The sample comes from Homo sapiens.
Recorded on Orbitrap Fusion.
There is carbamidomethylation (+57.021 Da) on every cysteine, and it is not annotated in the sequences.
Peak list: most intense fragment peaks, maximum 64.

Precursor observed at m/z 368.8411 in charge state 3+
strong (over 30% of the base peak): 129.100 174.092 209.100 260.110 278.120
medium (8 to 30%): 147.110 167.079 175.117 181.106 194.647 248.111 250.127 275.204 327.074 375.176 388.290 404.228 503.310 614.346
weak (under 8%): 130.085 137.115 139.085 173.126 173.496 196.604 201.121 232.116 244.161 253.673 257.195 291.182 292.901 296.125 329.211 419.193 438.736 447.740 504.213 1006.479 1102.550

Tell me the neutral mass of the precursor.
1103.501 Da [(m/z − 1.00728) × 3].

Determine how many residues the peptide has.
Peptide length = 9 residues.

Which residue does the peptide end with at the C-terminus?
Lysine (K)

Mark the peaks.
147.110 (y1 +K), 275.204 (y2 +K), 388.290 (y3 +I), 194.647 (y3++), 503.310 (y4 +D), 209.100 (b2 +HA), 129.100 (y1-H2O), 130.085 (y1-NH3), 257.195 (y2-H2O), 614.346 (y5-H2O), 278.120 (b3-H3PO4), 375.176 (b4-H3PO4), 504.213 (b5-H3PO4), 181.106 (a2)

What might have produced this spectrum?
HAS[+79.9663]PEDIKK
Confidence in the match: 99%